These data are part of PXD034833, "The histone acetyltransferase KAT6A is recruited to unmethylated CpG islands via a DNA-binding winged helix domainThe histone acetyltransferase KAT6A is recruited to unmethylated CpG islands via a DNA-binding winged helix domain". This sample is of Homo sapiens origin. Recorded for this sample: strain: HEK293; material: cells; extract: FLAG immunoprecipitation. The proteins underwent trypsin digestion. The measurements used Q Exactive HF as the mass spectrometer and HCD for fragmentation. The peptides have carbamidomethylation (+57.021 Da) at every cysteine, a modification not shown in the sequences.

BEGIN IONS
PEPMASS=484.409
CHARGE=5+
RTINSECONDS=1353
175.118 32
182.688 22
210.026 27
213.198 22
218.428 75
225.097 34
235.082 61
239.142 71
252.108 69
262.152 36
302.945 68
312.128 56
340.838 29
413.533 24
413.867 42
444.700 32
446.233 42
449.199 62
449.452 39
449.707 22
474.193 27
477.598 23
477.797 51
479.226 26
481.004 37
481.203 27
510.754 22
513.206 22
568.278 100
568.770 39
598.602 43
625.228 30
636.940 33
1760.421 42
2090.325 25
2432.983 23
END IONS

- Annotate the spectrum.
  568.278,y9^2
239.142,y4^2
252.108,b2
235.082,b2-NH3
598.602,y14^3
446.233,y7^2
481.004,parent-NH3^5
262.152,y2
225.097,HS internal
636.940,y15^3
175.118,y1
625.228,b6
340.838,y8^3
481.203,parent-NH3^5 iso1
510.754,y8^2
513.206,b9^2

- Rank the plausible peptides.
    NHSGNDERDEEDEERESKSR 0.99

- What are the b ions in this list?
  b2, b6 and b9.